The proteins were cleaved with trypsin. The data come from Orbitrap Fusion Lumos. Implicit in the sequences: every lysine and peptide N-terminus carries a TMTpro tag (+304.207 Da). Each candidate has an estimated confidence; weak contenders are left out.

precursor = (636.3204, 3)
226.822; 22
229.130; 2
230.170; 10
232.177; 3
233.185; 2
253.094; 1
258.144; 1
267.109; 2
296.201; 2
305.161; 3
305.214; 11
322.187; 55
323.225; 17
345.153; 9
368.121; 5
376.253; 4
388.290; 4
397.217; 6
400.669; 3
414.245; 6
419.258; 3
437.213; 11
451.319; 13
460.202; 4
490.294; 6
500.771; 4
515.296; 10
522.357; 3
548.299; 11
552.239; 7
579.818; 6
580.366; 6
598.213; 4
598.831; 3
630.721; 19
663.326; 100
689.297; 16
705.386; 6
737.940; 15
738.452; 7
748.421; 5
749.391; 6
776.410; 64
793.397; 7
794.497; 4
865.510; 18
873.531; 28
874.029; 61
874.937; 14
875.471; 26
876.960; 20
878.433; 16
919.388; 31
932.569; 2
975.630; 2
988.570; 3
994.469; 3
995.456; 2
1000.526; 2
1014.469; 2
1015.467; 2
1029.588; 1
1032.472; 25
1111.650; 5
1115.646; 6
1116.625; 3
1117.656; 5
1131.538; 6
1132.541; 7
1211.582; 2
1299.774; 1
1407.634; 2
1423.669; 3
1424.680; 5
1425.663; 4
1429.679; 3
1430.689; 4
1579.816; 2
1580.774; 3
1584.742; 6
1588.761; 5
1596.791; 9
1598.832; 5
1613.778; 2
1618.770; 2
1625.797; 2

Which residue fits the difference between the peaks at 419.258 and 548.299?
The observed gap, 129.041, agrees with the residue mass of glutamate (E), 129.043.

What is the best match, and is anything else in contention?
GGEDLVLTEHDDFR
Confidence: near certain, 99%

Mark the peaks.
internal HD	253.094
internal EH	267.109
y2-NH3	305.161
tag ion	305.214
y2	322.187
y5 2+	345.153
internal HDD	368.121
y6-H2O 2+	400.669
b2	419.258
y3	437.213
y7 2+	460.202
b3	548.299
y4	552.239
b4	663.326
y5	689.297
b5	776.410
b6	875.471
y7	919.388
b7	988.570
y8-H2O	1014.469
y8	1032.472
y9	1131.538
y9 isotope	1132.541

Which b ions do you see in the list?
b2, b3, b4, b5, b6 and b7.

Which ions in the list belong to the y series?
y2, y3, y4, y5, y7, y8 and y9.